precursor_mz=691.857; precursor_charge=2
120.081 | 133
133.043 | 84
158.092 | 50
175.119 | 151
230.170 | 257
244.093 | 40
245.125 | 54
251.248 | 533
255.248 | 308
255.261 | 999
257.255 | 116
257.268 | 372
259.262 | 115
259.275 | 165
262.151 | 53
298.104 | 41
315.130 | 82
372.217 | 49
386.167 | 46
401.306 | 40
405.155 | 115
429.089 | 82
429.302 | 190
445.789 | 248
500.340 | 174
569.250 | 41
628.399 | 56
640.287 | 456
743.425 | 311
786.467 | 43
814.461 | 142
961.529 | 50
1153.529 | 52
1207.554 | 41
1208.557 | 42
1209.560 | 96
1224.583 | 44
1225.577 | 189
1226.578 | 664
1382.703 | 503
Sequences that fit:
1. K[TMT6plex]AAQDAFC[Carbamidomethyl]SR [60%]
2. [TMT6plex]-KAAQDAFC[Carbamidomethyl]SR [40%]
Too few site-determining ions to place the modification firmly.
Observed mass: 1381.699 Da
Annotated peaks (top candidate): 175.119 [y1 +R], 262.151 [y2 +S], 569.250 [y4 +FC[Carbamidomethyl]], 640.287 [y5 +A], 429.302 [b2 +K[TMT6plex]A], 500.340 [b3 +A], 628.399 [b4 +Q], 743.425 [b5 +D], 372.217 [b5(2+)], 814.461 [b6 +A], 961.529 [b7 +F], 158.092 [y1-17], 245.125 [y2-17], 405.155 [y3-17], 401.306 [a2], 786.467 [a6], 1382.703 [prec], 315.130 [int AQD], 386.167 [int AAQD], 120.081 [Imm-F], 133.043 [Imm-C(cam)], 230.170 [whole tag]

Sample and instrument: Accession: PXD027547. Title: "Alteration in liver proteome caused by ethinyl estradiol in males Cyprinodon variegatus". The sample originates from Cyprinodon variegatus. Experimental condition: run type: fraction series; material: liver; sex: male; TMT mix: 5 ethinyl estradiol 100 ng/L pools and 5 solvent control (DMSO) pools; time: 7 days exposure. Enzyme used for proteolysis: trypsin. The spectra were recorded on LTQ Orbitrap Elite.